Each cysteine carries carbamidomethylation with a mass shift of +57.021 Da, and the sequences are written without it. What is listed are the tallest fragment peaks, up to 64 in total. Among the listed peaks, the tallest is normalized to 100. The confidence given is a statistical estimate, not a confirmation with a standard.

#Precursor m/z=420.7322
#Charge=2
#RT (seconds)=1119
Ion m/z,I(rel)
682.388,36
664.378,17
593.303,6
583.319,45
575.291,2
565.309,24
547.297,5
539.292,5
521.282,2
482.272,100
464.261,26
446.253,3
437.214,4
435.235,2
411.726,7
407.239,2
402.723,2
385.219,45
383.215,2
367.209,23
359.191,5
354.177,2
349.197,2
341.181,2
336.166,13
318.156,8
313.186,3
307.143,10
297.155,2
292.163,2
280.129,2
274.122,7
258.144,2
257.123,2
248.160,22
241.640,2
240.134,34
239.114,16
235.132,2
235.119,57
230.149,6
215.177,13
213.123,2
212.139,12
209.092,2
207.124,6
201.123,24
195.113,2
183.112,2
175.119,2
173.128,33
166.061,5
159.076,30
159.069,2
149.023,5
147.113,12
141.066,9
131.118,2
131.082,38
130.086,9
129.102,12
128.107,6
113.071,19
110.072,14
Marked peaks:
y_1+	147.11
y_2+	248.16
y_3+	385.22
y_4+	482.27
y_4++	241.64
y_5+	583.32
y_5++	292.16
y_6+	682.39
b_2+	159.08
b_3+	258.14
b_4+	359.19
b_6+	593.30
b_6++	297.16
y_1-H2O+	129.10
y_1-NH3+	130.09
y_3-H2O+	367.21
y_4-H2O+	464.26
y_5-H2O+	565.31
y_6-H2O+	664.38
y_7-H2O++	383.22
b_2-H2O+	141.07
b_3-H2O+	240.13
b_4-H2O+	341.18
b_6-H2O+	575.29
a_2+	131.08
a_3+	230.15
precursor-H2O++	411.73
int TV-CO	173.13
int TV-H2O	183.11
int TV	201.12
int PH-CO	207.12
int PH	235.12
int HT	239.11
int TPH-H2O	318.16
int TPH	336.17
int VTPH	435.24
int TPHT	437.21
imm(H)	110.07
Possible peptides:
#1 GTVTPHTK (confidence 99%)
Modified residues: none
Mass error: -0.3 ppm
Intensity explained: 85%
Backbone bonds with an ion: 6 of 7
Precursor neutral mass: 839.450 Da
Order not shown by the fragments: G1-T2

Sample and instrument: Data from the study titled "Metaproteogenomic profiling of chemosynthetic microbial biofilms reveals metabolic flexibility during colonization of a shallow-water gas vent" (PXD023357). The sample: organism: microbial mat metagenome (Epsilon- and Gammaproteobacteria); material: filamentous microbial biofilm; setting: shallow-water marine gas vent, about 3 m depth; extract: total protein, Laemmli buffer and urea, in-gel trypsin digest; method: label-free nanoLC-MS/MS, C18, Q Exactive HF, data-dependent acquisition. Digestion of the proteins employed trypsin.